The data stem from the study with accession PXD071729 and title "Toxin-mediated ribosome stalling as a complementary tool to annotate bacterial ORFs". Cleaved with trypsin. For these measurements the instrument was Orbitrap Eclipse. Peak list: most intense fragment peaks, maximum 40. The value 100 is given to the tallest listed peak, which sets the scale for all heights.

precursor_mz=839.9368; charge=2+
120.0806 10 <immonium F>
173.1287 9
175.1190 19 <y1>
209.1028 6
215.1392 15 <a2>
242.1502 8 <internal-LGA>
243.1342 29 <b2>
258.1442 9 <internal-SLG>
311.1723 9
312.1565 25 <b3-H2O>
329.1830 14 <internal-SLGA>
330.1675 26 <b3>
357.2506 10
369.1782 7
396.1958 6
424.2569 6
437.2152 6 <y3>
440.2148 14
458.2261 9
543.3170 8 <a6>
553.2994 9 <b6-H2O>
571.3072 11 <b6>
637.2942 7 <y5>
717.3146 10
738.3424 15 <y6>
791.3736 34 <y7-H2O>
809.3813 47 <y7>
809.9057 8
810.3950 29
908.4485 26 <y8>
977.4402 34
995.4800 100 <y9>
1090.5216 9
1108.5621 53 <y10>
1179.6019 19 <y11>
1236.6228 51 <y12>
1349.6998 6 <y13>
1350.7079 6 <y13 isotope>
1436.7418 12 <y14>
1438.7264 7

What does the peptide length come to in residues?
16 residues in total.

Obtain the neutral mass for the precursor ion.
Taking the proton mass 1.00728 off the m/z and then multiplying by 2 gives 1677.859 Da.

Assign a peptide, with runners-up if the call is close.
IESLGAISVATAEFDR 0.99

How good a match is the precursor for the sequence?
From the calculated m/z, 839.9360, an error of +1.0 ppm follows.

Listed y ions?
y1, y3, y5, y6, y7, y8, y9, y10, y11, y12, y13 and y14.

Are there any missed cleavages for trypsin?
No missed cleavages.